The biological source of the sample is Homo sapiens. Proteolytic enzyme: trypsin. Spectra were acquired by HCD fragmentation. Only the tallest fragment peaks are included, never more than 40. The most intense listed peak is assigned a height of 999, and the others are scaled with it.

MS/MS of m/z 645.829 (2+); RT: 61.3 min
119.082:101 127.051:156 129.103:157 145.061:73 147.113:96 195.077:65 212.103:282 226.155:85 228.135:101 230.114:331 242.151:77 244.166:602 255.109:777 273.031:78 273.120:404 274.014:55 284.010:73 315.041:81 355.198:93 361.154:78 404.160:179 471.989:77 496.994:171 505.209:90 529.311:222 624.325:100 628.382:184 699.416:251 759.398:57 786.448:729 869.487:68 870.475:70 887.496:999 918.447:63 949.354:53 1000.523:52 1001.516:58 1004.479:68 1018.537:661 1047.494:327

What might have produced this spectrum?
{"[+43.0058]-TQMTSAVREPK": 0.99}

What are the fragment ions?
129.103 -> y1-H2O+, 145.061 -> b1+, 147.113 -> y1+, 226.155 -> y2-H2O+, 244.166 -> y2+, 255.109 -> b2-H2O+, 273.120 -> b2+, 355.198 -> y3-H2O+, 361.154 -> int QMT, 404.160 -> b3+, 505.209 -> b4+, 529.311 -> y4+, 628.382 -> y5+, 699.416 -> y6+, 786.448 -> y7+, 869.487 -> y8-H2O+, 870.475 -> y8-NH3+, 887.496 -> y8+, 918.447 -> b8+, 1000.523 -> y9-H2O+, 1001.516 -> y9-NH3+, 1018.537 -> y9+, 1047.494 -> b9+

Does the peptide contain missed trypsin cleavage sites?
Yes: after R8 (1 in all).